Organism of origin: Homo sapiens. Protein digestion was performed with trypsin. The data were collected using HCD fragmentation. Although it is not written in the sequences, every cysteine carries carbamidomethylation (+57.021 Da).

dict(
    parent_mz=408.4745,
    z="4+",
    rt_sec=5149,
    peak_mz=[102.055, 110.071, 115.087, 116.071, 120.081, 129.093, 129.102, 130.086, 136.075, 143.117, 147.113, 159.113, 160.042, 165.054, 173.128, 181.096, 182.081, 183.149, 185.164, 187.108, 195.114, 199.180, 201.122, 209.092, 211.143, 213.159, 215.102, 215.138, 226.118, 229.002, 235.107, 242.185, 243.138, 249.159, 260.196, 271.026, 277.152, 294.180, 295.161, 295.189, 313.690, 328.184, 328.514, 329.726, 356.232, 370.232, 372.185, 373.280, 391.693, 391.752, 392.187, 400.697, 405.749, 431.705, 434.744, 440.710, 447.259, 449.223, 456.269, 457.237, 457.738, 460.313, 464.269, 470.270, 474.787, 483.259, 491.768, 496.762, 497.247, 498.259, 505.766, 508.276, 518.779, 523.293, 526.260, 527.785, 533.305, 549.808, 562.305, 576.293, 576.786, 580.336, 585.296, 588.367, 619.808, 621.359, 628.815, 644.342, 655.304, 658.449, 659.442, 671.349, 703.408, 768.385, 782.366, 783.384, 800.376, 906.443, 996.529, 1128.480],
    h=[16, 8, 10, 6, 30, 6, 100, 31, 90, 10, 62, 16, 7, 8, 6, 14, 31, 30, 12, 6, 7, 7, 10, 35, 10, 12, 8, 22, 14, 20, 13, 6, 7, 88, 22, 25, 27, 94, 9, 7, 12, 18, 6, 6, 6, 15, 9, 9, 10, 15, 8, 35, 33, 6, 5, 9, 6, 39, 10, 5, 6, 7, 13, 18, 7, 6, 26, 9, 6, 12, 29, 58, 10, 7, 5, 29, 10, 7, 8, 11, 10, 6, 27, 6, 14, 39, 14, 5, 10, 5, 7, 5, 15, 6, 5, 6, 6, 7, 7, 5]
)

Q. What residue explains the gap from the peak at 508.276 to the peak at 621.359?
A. Peak-to-peak difference 113.083; matches leucine or isoleucine (L/I), residue mass 113.084.

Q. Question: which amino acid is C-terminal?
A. It is lysine (K).

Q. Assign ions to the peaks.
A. 129.102 = y1-H2O | 294.180 = y2 | 147.113 = y1 | 508.276 = y4 | 449.223 = b8++ | 621.359 = y5 | 400.697 = b7++ | 130.086 = y1-NH3 | 120.081 = immonium F | 505.766 = b9++ | 277.152 = y2-NH3 | 328.184 = internal LVD | 102.055 = immonium E | 226.118 = b2-NH3 | 391.693 = b7-H2O++ | 496.762 = b9-H2O++ | 440.710 = b8-NH3++ | 372.185 = b3 | 562.305 = b10++ | 497.247 = b9-NH3++ | 671.349 = b6

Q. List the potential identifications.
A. NKEGNKEPILVDFK, probability 99%

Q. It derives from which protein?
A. Protein SON (SON, P18583), residues 2327 to 2340.